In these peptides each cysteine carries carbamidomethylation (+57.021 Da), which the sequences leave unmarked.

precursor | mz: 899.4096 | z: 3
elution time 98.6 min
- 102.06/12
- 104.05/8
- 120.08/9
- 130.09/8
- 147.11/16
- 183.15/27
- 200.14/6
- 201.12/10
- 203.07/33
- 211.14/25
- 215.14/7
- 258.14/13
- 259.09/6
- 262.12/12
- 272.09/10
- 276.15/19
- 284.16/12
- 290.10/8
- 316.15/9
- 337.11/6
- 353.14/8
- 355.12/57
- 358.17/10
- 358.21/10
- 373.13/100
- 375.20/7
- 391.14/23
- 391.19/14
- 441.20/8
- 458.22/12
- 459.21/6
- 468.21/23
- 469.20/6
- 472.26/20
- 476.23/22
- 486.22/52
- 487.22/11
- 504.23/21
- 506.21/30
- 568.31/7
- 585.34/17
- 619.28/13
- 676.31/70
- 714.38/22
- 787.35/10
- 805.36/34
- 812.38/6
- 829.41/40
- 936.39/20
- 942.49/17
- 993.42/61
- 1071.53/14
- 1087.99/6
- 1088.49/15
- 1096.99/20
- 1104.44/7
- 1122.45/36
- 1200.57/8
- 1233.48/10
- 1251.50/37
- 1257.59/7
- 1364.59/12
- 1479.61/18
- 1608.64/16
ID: SDSTIPIFNLEDIEEGMEGLDDEK
Assignment confidence: 0.99
Molecular formula: C114H178N26O47S
Calculated monoisotopic mass: 2695.2058 Da
Cleavages seen: 17 of 23
Species: Marchantia polymorpha
Order taken from the database: S1-D2, P6-L10
Ions assigned: y1 147.11 | y2 276.15 | y4 506.21 | y5 619.28 | y6 676.31 | y7 805.36 | y8 936.39 | y9 993.42 | y10 1122.45 | y11 1251.50 | y12 1364.59 | y13 1479.61 | y14 1608.64 | y19^2 1096.99 | b2 203.07 | b3 290.10 | b4 391.14 | b5 504.23 | y1-NH3 130.09 | y2-H2O 258.14 | y7-H2O 787.35 | y10-H2O 1104.44 | y11-H2O 1233.48 | y19-H2O^2 1087.99 | y19-NH3^2 1088.49 | b3-H2O 272.09 | b4-H2O 373.13 | b5-H2O 486.22 | b10-NH3 1071.53 | b11-NH3 1200.57 | a5 476.23 | internal IP-CO 183.15 | internal IP 211.14 | internal TI 215.14 | internal EE 259.09 | internal FN 262.12 | internal PIF 358.21 | internal IFN 375.20 | internal PIFN 472.26 | internal PIFNLE 714.38 | E immonium 102.06 | M immonium 104.05 | F immonium 120.08

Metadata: Sample source (organism): Marchantia polymorpha. Recorded for this sample: run type: fraction series; material: thallus with rhizoids; pooled conditions: Tak-1, Tak-2, Mpfer-1, Mpmri-1; extract: strong cation exchange fractionation; fraction: SCX fraction 5. Enzyme: trypsin. Acquisition: HCD on Q Exactive Plus.